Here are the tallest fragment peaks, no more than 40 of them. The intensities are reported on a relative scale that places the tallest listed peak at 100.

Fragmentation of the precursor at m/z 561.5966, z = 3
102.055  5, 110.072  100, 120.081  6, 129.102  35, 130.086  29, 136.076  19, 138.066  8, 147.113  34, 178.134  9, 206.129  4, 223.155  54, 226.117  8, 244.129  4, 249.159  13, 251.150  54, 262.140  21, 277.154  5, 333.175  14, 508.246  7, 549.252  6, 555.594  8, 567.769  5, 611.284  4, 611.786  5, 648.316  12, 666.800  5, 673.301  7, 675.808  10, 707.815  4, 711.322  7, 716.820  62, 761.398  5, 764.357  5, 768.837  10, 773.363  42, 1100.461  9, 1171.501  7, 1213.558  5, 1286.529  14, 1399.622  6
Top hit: HLSSQN[Deamidated]RYFSEADK
ID confidence: leaning, 75%
Also possible: HLSSQ[Deamidated]NRYFSEADK (doubtful, 20%)
Same sequence; the site is what is uncertain.
Measured neutral mass: 1681.768 Da
Peak identities under the best match:
102.055  5 E immonium, 110.072  100 H immonium, 120.081  6 F immonium, 129.102  35 y1-H2O, 130.086  29 y1-NH3, 136.076  19 Y immonium, 138.066  8 ?, 147.113  34 y1, 178.134  9 ?, 206.129  4 ?, 223.155  54 a2, 226.117  8 ?, 244.129  4 y2-H2O, 249.159  13 ?, 251.150  54 b2, 262.140  21 y2, 277.154  5 ?, 333.175  14 y3, 508.246  7 y8++, 549.252  6 y5, 555.594  8 p-H2O+++, 567.769  5 b9++, 611.284  4 b10++, 611.786  5 b10++ 13C, 648.316  12 ?, 666.800  5 b11-H2O++, 673.301  7 y11++, 675.808  10 b11++, 707.815  4 y12-H2O++, 711.322  7 b12++, 716.820  62 y12++, 761.398  5 ?, 764.357  5 y13-H2O++, 768.837  10 b13++, 773.363  42 y13++, 1100.461  9 ?, 1171.501  7 ?, 1213.558  5 ?, 1286.529  14 ?, 1399.622  6 ?

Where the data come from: Material from Homo sapiens was analysed. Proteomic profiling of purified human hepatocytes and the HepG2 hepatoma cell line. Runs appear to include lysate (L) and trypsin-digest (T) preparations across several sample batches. Conditions of this sample: method: Q Exactive, LC-MS/MS. The digestion used trypsin. Fragmentation mode: HCD.